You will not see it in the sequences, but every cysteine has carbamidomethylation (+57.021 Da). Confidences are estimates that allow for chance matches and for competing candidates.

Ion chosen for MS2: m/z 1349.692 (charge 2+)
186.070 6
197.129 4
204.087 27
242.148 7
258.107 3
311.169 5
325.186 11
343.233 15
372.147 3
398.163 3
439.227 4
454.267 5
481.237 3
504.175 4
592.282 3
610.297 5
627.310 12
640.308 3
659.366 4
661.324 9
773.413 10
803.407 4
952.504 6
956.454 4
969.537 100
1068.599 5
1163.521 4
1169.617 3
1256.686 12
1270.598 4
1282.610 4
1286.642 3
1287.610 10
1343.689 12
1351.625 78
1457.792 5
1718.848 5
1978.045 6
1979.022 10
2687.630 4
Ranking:
1) IQENATPVQNM[Oxidation]LSSTVPVNSTQPVK	probable
Molecular formula: C114H192N32O41S
Theoretical neutral mass: 2697.3643 Da
Explained intensity: 47%
Bond coverage: 7 of 24
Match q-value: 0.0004
Protein: Putative rab15, 13, 10, 1, 35, 5, and (A0A3Q0KV72)
Residues: 169-193
Organism: Schistosoma mansoni
Stretches of unproven order: I1-Q2, E3-S13, S14-T15, P17-V18, S20-Q22, P23-K25
Fragment matches:
969.54	y9
343.23	y3
627.31	int. PVNSTQ
1256.69	y12
325.19	int. PVQ
773.41	y7
242.15	b2
952.50	y9-NH3
1978.05	y19-CH4SO
1068.60	y10
311.17	int. PVN
454.27	y4-NH3
439.23	int. PVQN
659.37	y6

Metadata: The specimen is from Schistosoma mansoni. The sample: material: male head; time: adult, 45 days after mouse infection; sex: male. The digesting enzyme was trypsin.